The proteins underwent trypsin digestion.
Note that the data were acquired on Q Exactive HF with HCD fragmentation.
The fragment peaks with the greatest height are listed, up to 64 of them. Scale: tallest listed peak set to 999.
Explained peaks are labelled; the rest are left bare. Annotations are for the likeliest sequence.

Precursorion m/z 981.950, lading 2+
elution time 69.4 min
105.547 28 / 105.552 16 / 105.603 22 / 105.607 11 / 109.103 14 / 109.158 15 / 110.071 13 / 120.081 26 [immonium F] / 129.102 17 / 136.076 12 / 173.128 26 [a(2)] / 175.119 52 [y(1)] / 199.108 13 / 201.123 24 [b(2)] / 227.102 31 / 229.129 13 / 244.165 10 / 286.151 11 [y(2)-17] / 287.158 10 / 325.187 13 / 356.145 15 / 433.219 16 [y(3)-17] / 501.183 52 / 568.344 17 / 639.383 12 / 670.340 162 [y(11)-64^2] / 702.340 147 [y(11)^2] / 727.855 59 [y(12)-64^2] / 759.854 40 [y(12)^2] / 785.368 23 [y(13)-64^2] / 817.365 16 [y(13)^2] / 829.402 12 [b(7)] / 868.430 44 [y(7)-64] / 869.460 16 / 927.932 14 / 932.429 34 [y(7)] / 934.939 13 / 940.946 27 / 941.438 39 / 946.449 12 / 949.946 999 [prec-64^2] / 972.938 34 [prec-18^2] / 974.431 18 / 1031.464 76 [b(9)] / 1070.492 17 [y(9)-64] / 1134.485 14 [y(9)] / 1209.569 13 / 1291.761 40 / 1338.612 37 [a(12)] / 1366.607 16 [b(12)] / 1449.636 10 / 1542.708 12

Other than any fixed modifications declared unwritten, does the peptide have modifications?
Yes, the following: oxidation on M13.

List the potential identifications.
SLEDDIRSDTSFM(ox)FQR
Est. probability: 99%

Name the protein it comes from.
Annexin A4 (ANXA4, P09525), residues 135 to 150.

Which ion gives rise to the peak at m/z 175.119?
The annotation at m/z 175.119 is y(1), which stands for the last residue (R), charge 1+.

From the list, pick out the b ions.
b2, b7, b9 and b12.